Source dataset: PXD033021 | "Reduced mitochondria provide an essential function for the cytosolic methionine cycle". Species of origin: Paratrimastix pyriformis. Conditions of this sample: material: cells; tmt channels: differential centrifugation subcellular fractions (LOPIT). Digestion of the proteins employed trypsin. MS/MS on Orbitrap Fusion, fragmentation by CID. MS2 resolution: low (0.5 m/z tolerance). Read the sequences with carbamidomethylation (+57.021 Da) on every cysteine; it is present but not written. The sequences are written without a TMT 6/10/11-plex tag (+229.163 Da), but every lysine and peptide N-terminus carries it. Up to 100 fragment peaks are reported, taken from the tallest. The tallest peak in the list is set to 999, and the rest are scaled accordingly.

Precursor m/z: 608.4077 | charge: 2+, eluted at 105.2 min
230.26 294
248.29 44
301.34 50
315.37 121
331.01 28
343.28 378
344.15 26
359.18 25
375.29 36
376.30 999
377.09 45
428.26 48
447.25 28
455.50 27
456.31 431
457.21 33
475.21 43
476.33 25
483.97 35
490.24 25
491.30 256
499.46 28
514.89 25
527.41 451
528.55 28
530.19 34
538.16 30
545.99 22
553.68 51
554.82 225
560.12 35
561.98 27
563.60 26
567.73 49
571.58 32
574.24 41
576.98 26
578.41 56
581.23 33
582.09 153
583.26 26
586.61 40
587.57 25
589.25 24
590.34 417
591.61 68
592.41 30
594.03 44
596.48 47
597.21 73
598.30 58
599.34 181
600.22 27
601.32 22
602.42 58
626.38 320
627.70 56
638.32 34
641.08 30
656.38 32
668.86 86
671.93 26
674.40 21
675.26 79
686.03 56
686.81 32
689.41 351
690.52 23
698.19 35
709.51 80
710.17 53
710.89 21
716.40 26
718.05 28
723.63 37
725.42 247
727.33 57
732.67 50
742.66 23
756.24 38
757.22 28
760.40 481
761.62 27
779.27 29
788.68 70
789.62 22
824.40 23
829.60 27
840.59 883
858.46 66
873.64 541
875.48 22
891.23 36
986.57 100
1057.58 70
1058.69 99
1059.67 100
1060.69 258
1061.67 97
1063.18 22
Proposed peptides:
1. LLAVVDK (very strong)
PTMs: only the fixed ones | Elemental formula: C51[13C]8H104N10[15N]2O14 | Calculated monoisotopic mass: 1214.8004 Da | Backbone bonds with an ion: 6 of 6 | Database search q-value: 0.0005 | Protein: Glutamate dehydrogenase (PAPYR_6291, A0ABQ8UHX7) | Residues: 10-16 | Taxon: Paratrimastix pyriformis | Observed mass: 1214.801 Da
What each peak is:
a1: 315.37
b1: 343.28
y1: 376.30
b2: 456.31
b2 13C: 457.21
y2: 491.30
a3: 499.46
b3: 527.41
b3 13C: 528.55
y3: 590.34
parent-18^2+: 599.34
b4: 626.38
y4: 689.41
y4 13C: 690.52
b5: 725.42
y5: 760.40
b6: 840.59
y6: 873.64